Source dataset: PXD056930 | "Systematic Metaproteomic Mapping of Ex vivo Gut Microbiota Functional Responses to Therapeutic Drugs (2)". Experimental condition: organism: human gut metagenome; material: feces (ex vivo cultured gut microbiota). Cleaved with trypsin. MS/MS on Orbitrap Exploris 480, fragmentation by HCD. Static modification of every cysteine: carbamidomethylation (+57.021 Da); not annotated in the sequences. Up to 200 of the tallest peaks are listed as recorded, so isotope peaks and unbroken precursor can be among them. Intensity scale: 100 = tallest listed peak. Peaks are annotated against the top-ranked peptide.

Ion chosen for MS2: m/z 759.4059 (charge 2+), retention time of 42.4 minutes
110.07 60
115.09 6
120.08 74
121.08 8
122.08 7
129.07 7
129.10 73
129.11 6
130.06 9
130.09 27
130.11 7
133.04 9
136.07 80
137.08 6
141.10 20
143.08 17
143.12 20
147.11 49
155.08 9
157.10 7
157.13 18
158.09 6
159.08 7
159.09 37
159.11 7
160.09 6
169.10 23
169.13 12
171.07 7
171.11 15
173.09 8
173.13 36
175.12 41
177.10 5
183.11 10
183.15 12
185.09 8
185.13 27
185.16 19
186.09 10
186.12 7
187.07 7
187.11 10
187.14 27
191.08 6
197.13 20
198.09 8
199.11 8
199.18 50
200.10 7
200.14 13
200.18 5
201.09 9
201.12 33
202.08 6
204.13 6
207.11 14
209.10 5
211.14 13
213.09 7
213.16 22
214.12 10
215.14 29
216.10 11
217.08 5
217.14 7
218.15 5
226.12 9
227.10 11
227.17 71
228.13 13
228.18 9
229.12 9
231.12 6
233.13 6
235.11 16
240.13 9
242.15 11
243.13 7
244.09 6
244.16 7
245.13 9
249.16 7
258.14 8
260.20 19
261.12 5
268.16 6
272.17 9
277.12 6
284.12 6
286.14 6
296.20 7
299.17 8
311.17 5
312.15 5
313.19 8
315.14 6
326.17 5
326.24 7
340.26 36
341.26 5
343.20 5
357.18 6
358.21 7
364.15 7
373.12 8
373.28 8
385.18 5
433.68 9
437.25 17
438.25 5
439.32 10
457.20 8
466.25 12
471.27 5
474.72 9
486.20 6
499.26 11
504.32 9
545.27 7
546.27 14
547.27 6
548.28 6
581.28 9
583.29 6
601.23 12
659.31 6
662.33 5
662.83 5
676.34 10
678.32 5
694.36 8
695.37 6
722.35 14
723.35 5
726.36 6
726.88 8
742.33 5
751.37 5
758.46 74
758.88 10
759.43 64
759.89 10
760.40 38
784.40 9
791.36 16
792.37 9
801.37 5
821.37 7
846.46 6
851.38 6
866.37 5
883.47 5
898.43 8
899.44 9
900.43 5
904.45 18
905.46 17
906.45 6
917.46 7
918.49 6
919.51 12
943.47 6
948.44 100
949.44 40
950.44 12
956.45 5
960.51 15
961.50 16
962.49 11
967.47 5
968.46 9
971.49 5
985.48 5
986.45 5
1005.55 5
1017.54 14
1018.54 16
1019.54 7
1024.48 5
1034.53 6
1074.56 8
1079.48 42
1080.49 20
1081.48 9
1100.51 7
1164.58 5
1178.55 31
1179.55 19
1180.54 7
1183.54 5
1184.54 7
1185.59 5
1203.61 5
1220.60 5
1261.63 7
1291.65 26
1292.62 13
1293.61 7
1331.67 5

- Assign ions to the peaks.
  948.44 y_8 | 227.17 b_2 | 199.18 a_2 | 1079.48 y_9 | 175.12 y_1 | 949.44 y_8 iso1 | 340.26 b_3 | 1178.55 y_10 | 1080.49 y_9 iso1 | 1179.55 y_10 iso1 | 722.35 y_6 | 439.32 b_4 | 228.18 b_2 iso1 | 1081.48 y_9 iso2 | 474.72 y_8²⁺ | 326.24 internal IIV | 851.38 y_7 | 158.09 y_1-NH3 | 129.11 immonium R | 723.35 y_6 iso1 | 200.18 a_2 iso1 | 341.26 b_3 iso1

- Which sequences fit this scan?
  IIIVMPETMSVER (0.99)

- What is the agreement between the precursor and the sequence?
  We calculate m/z 759.4069, so the error is -1.4 ppm.

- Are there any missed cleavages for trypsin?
  No, none.

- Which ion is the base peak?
  The peak at m/z 948.44 belongs to y_8, i.e. the last 8 residues (PETMSVER), charge 1+.